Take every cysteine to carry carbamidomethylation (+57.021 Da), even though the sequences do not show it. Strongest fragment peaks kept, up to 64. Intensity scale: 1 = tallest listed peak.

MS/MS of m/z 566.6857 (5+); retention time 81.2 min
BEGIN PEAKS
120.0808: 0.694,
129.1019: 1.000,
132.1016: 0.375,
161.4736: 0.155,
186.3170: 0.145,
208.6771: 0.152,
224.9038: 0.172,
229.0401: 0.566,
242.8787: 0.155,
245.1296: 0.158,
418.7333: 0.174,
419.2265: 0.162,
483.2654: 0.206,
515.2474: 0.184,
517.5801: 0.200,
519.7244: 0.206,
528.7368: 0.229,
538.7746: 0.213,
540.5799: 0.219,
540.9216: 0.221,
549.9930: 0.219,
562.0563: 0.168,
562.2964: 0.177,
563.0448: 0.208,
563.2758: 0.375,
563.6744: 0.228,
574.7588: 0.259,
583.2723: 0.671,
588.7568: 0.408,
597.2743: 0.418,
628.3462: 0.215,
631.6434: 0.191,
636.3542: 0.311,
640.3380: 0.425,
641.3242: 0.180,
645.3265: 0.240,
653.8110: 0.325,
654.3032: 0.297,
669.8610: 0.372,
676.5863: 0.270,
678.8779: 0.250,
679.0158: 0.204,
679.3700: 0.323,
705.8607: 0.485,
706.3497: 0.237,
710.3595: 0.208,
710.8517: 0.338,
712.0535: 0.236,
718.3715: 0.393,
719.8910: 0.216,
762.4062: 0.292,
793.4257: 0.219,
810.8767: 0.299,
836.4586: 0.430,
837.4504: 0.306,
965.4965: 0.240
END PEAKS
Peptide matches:
1) KYERDSNYHLLMSVQESLERKFG - good, 90%
Elemental formula: C124H193N35O39S
Theoretical neutral mass: 2828.3916 Da
Intensity explained: 37%
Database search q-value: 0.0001
Organism: Homo sapiens
Precursor neutral mass: 2828.392 Da
Order not shown by the fragments: K1-Y8, S13-Q15, S17-L18, E19-G23
Fragment annotation:
636.35  y5
836.46  y7
418.73  y7 2+
965.50  y8
483.27  y8 2+
640.34  y11 2+
705.86  y12 2+
762.41  y13 2+
528.74  b8 2+
597.27  b9 2+
653.81  b10 2+
710.36  b11 2+
517.58  b12 3+
538.77  y9-NH3 2+
588.76  b9-NH3 2+
810.88  b13-NH3 2+
563.28  precursor-NH3 5+
120.08  Imm-F

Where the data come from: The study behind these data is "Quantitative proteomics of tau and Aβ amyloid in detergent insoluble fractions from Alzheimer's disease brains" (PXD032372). In terms of species, the sample is from Homo sapiens. Sarkosyl-insoluble pellets from frontal cortex of Alzheimer's disease brains were analysed by quantitative proteomics to measure amyloid-beta and tau peptides and their modifications. All runs are from AD brains; there is no control group. Sample details: material: frontal cortex; clinical group: Alzheimer's disease. The sample was digested using Lys-N. Instrument: Orbitrap Eclipse; fragmentation: HCD.